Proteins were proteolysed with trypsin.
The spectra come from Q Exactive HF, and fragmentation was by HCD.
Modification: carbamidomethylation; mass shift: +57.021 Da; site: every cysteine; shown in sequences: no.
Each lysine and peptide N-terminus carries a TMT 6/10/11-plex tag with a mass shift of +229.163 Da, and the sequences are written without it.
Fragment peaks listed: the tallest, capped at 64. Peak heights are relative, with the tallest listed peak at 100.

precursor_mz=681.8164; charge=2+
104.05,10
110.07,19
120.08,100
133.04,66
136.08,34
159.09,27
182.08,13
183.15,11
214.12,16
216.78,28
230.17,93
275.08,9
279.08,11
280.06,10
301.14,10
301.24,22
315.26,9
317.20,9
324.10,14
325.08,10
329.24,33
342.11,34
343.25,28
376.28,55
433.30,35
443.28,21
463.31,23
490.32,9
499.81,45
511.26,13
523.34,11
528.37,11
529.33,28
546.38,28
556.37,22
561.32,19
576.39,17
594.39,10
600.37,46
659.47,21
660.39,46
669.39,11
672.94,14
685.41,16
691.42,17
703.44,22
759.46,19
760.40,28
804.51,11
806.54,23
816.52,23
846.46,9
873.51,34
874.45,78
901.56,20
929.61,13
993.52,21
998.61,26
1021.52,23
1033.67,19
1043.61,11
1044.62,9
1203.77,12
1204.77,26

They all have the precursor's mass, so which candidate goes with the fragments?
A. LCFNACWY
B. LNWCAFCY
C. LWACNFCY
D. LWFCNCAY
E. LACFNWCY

LWACNFCY, choice C.

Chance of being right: 99%
Annotated peaks:
y1+: 182.08
y2+: 342.11
b1+: 343.25
b2+: 529.33
b3+: 600.37
b4+: 760.40
b5+: 874.45
b6+: 1021.52
y2-H2O+: 324.10
a1+: 315.26
a6+: 993.52
imm(F): 120.08
imm(C(cam)): 133.04
imm(Y): 136.08
imm(W): 159.09
whole tag: 230.17